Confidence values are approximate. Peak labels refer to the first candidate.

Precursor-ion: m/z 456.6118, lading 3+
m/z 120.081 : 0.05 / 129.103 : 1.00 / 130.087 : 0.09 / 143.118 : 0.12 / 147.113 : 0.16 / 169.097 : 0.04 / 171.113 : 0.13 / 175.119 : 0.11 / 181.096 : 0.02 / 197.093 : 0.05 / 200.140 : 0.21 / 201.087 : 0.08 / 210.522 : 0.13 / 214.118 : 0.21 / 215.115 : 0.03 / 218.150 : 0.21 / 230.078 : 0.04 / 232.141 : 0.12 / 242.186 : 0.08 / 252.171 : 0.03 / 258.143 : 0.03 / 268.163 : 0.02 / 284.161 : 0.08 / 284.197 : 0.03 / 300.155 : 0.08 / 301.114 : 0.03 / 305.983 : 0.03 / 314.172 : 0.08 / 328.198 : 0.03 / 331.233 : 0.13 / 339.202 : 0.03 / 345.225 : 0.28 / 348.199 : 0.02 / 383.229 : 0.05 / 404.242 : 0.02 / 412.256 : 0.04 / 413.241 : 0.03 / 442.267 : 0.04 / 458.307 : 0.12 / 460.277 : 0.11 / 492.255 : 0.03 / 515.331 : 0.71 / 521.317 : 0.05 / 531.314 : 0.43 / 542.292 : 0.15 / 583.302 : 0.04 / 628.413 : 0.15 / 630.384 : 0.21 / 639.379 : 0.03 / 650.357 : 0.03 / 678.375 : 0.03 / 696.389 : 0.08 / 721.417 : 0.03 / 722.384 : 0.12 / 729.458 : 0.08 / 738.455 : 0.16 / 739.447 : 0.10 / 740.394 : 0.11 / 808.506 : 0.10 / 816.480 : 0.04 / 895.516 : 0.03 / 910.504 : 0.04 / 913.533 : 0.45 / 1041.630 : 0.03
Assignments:
* 147.113 = y1 +K
* 218.150 = y2 +A
* 331.233 = y3 +L
* 460.277 = y4 +E
* 531.314 = y5 +A
* 630.384 = y6 +V
* 729.458 = y7 +V
* 816.480 = y8 +S
* 913.533 = y9 +P
* 1041.630 = y10 +K
* 521.317 = y10^2+
* 214.118 = b2 +VN
* 639.379 = b6
* 738.455 = b7 +V
* 129.103 = y1-H2O
* 130.087 = y1-NH3
* 200.140 = y2-H2O
* 442.267 = y4-H2O
* 895.516 = y9-H2O
* 197.093 = b2-NH3
* 268.163 = b5-NH3^2+
* 721.417 = b7-NH3
* 284.161 = int. PSV
* 300.155 = int. VAE
* 314.172 = int. AEL
* 383.229 = int. PSVV
* 412.256 = int. KPSV
* 413.241 = int. VAEL
Best candidate: VNIKPSVVAELAK
Posterior probability: 0.99
PTMs: none
Precursor error: -3.5 ppm
Intensity explained: 56%
Protein's organism: Clostridioides difficile
Measured neutral mass: 1366.814 Da

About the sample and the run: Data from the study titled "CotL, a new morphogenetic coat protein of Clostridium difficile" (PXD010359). The biological source of the sample is Clostridioides difficile 630. Protein cleavage by trypsin. Note that the data were acquired on Q Exactive HF with HCD fragmentation.